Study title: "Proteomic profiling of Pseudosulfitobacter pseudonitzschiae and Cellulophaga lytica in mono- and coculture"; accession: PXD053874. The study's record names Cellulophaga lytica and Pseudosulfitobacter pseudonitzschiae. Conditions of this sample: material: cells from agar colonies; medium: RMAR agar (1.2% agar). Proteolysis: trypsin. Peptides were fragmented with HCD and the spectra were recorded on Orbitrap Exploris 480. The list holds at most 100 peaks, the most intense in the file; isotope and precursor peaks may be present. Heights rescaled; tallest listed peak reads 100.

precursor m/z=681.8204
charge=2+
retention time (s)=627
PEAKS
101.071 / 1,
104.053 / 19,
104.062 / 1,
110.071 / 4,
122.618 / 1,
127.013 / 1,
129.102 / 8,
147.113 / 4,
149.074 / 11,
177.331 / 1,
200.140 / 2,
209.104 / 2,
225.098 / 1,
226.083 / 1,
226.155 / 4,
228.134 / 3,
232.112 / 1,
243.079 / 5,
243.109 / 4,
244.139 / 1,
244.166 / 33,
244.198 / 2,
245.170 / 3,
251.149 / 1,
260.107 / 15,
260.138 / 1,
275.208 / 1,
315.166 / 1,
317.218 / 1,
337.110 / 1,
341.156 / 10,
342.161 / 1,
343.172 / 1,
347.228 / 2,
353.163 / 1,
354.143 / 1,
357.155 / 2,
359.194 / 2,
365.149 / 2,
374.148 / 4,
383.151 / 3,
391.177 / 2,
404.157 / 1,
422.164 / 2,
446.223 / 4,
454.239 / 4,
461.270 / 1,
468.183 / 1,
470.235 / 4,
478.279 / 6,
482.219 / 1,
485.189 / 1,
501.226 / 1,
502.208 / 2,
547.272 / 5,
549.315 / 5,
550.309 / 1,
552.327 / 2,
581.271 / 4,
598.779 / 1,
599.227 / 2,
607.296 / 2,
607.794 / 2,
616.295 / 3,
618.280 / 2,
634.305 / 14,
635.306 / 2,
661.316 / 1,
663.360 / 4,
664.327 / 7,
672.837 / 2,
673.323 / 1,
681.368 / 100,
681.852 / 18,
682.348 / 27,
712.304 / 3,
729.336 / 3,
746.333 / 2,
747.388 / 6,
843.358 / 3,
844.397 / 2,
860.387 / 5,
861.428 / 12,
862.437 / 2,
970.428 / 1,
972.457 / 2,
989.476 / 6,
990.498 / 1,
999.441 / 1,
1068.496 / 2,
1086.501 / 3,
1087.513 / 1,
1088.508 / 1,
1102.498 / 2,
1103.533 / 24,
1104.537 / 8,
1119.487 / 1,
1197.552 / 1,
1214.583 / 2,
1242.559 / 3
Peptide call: MQNQNLSTSDPK (prob. 99%)
Modifications: none
Elemental formula: C54H91N17O22S
Mass error: +1.3 ppm
Intensity explained: 44%
Bonds covered: 11 of 11
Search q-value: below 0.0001
From protein: Na+/H+ antiporter NhaC (Celly_3026, F0RCW1)
Taxon: Cellulophaga lytica
Order taken from the database: none
Marked peaks:
- imm. Q, 101.071
- imm. M, 104.053
- y1-18, 129.102
- y1, 147.113
- internal NL-28, 200.140
- y2-18, 226.155
- internal NL, 228.134
- a2, 232.112
- b2-17, 243.079
- internal QN, 243.109
- y2, 244.166
- y2 13C, 245.170
- b2, 260.107
- internal NLS, 315.166
- y3, 359.194
- b3, 374.148
- y4, 446.223
- internal NQNL, 470.235
- b4, 502.208
- y5, 547.272
- b5-17, 599.227
- y11-18^2, 607.296
- y11-18^2 13C, 607.794
- y11^2, 616.295
- y6, 634.305
- y6 13C, 635.306
- b6-17, 712.304
- b6, 729.336
- y7, 747.388
- y8-17, 844.397
- y8, 861.428
- y8 13C, 862.437
- y9-17, 972.457
- y10-17, 1086.501
- y10-17 13C, 1087.513
- y10-17 13C2, 1088.508
- y10, 1103.533
- y10 13C, 1104.537
- b10, 1119.487